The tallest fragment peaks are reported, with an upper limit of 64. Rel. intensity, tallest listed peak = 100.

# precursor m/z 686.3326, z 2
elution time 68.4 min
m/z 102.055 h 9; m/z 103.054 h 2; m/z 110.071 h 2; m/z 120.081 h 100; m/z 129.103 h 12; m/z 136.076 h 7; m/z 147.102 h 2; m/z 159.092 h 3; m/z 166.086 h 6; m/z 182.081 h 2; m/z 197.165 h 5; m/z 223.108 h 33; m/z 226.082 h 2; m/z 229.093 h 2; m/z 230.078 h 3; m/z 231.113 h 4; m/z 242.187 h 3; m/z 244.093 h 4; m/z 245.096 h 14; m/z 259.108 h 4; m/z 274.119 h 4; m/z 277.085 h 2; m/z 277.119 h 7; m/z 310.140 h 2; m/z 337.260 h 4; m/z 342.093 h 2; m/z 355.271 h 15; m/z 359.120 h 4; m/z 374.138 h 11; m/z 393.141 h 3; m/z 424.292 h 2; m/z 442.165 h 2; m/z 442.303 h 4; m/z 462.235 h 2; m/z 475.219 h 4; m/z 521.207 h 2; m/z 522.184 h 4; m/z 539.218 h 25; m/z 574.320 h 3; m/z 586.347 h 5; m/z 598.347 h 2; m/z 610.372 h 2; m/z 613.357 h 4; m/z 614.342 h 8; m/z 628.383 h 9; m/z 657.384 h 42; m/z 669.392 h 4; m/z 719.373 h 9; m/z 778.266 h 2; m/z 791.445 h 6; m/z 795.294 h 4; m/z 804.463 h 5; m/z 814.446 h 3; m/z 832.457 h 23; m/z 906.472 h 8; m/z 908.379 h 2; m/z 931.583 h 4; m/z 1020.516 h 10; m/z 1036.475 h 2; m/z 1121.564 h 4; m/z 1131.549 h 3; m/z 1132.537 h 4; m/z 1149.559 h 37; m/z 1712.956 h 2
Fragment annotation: 120.08 = F immonium; 1149.56 = b9; 223.11 = y2; 355.27 = b3; 1020.52 = b8; 628.38 = b5; 102.06 = E immonium; 906.47 = b7; 136.08 = Y immonium; 277.12 = EF internal; 791.45 = b6; 337.26 = b3-H2O; 522.18 = YDNE internal; 259.11 = EF-H2O internal; 1132.54 = b9-NH3; 359.12 = DNE internal; 244.09 = NE internal; 274.12 = SW internal; 442.30 = b4; 1121.56 = a9; 242.19 = b2; 230.08 = DN internal; 1131.55 = b9-H2O; 393.14 = YDN internal; 159.09 = W immonium; 610.37 = b5-H2O; 226.08 = NE-H2O internal; 424.29 = b4-H2O
Proposed peptide: KLISWYDNEFG
Match confidence: almost certain
Could also be: none
Molecular formula: C65H90N14O19; Monoisotopic mass: 1370.6507 Da; Mass error: -0.0 ppm; Bonds covered: 8 of 10; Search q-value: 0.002; Taxon: Homo sapiens; Measured neutral mass: 1370.651 Da; Stretches of unproven order: K1-L2, F10-G11

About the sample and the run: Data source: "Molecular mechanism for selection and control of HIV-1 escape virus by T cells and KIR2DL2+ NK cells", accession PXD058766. The study's record names Homo sapiens and Human immunodeficiency virus 1. Sample details: strain: CD4.221-C*12:02; material: B lymphoblastoid cells; treatment: HIV-1 NL4-3 PolV472A infection; genotype: virus Pol V472A mutant; time: 3 days post infection; extract: HLA class I peptides (W6/32 immunoprecipitation); fraction: even fraction pool. Proteolytic digestion was not part of the sample preparation. MS instrument: Q Exactive HF.